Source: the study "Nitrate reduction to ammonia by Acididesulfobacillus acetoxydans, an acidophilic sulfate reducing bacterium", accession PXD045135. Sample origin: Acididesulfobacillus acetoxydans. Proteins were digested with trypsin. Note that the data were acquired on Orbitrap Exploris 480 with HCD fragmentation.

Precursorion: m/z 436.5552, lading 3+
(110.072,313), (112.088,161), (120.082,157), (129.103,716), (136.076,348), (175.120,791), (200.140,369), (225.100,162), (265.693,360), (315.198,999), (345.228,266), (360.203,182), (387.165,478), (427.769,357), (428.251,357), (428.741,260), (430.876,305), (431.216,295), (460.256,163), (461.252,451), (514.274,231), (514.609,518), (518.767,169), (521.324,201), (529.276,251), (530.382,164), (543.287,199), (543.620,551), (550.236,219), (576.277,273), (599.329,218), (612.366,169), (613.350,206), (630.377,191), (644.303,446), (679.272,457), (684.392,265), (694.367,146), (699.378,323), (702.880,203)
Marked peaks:
- 315.198: y5 2+
- 175.120: y1
- 387.165: b3
- 679.272: b5
- 461.252: y7 2+
- 136.076: imm Y
- 430.876: parent-NH3 3+
- 576.277: y9 2+
- 550.236: b4
- 360.203: y3
- 612.366: y5-NH3
- 518.767: y8 2+
- 112.088: imm R-NH3
Candidate peptides: {"RDDYELRQGR": "99%"}
Elemental formula: C53H86N20O19
Precursor error: +4.6 ppm
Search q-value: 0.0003
Protein: Phosphoglucomutase (DEACI_2489, A0A8S0X5N7)
Residues: 497-506
Protein's organism: Acididesulfobacillus acetoxydans
Neutral mass: 1306.644 Da
Residues the ladder does not order: L6-R7, Q8-G9